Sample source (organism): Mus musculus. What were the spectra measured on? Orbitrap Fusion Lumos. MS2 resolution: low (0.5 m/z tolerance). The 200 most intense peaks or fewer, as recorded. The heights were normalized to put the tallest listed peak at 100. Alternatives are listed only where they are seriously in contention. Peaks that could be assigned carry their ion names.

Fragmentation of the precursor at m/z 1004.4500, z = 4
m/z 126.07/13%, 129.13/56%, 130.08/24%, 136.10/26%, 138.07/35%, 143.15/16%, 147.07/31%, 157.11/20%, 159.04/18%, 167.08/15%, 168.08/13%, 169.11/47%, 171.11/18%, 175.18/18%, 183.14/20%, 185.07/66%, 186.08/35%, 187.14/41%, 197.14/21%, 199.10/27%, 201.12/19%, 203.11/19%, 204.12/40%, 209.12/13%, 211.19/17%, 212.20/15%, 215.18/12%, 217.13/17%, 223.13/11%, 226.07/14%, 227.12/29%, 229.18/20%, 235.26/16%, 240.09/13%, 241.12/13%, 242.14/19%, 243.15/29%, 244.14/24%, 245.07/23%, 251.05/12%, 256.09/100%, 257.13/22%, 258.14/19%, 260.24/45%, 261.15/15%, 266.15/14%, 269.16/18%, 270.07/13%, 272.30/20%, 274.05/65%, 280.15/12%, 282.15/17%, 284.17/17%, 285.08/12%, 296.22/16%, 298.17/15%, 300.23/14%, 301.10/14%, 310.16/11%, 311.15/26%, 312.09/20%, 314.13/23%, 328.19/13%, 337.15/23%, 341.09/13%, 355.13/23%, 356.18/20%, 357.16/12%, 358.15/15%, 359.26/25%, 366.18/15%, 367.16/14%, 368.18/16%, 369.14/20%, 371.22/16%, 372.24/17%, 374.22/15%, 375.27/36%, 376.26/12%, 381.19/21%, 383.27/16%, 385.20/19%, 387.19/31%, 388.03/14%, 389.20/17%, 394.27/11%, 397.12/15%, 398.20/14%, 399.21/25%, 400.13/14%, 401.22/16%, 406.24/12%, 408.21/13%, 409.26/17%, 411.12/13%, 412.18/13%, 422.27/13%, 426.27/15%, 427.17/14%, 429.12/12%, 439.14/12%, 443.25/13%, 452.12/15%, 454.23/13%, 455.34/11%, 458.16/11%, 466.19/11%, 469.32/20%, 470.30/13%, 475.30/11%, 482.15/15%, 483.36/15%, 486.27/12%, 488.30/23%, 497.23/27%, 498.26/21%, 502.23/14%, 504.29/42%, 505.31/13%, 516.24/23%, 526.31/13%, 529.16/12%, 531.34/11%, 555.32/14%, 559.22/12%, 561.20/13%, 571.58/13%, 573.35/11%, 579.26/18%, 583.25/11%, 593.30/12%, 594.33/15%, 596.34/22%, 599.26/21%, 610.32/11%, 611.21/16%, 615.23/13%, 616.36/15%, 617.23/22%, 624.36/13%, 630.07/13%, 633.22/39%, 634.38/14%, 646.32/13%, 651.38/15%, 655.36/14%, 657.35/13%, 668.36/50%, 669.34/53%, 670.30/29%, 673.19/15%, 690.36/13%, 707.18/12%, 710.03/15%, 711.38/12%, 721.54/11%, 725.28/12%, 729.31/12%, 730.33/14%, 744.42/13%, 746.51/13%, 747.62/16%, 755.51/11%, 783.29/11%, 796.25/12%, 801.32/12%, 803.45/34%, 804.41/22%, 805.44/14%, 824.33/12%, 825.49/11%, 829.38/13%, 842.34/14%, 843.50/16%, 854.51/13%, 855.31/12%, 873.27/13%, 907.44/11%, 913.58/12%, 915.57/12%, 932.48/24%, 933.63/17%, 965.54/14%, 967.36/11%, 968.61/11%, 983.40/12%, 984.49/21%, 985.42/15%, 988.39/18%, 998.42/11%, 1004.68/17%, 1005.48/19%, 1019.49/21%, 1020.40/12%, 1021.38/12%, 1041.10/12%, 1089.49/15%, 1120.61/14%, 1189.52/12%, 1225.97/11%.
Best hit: unassigned
Neutral mass: 4013.771 Da